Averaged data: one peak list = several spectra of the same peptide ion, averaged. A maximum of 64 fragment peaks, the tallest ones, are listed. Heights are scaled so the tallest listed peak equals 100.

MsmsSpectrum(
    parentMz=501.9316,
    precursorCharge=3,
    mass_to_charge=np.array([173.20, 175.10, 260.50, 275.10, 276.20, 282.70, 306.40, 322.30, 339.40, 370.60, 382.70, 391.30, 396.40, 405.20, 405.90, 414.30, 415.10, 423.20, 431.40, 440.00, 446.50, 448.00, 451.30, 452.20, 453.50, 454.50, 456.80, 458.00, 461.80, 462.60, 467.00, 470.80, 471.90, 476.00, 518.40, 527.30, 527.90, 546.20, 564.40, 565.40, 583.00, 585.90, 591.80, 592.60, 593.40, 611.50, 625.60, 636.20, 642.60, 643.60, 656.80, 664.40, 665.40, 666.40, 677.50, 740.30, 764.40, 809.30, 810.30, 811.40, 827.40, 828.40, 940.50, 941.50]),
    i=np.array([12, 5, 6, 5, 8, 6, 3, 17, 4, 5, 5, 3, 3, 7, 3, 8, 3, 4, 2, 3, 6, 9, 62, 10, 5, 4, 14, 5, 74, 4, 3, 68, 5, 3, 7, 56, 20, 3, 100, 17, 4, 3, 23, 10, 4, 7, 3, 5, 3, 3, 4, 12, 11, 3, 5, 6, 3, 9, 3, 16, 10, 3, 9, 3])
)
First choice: DRPIEESLLEFR (prob. 0.99)
Elemental formula: C66H106N18O22
Calculated mass: 1502.7729 Da
Share of listed intensity explained: 64%
Backbone bonds with an ion: 7 of 11
Source protein: Probable glutamine--tRNA ligase (qrs1, Q9Y7Y8)
Position in protein: 383-394
Protein's organism: Schizosaccharomyces pombe
Peak identities: {"564.40": "y(4)", "461.80": "b(8)-H2O(2+)", "470.80": "b(8)(2+)", "451.30": "y(3)", "527.30": "b(9)(2+)", "591.80": "b(10)(2+)", "322.30": "y(2)", "565.40": "y(4) 13C", "452.20": "y(3) 13C", "827.40": "b(7)", "940.50": "b(8)", "414.30": "b(7)(2+)", "611.50": "b(5)", "175.10": "y(1)", "677.50": "y(5)", "941.50": "b(8) 13C", "828.40": "b(7) 13C", "764.40": "y(6)"}

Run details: Taxon: Schizosaccharomyces pombe. Fragmentation: CID. MS2 resolution: low (0.5 m/z tolerance).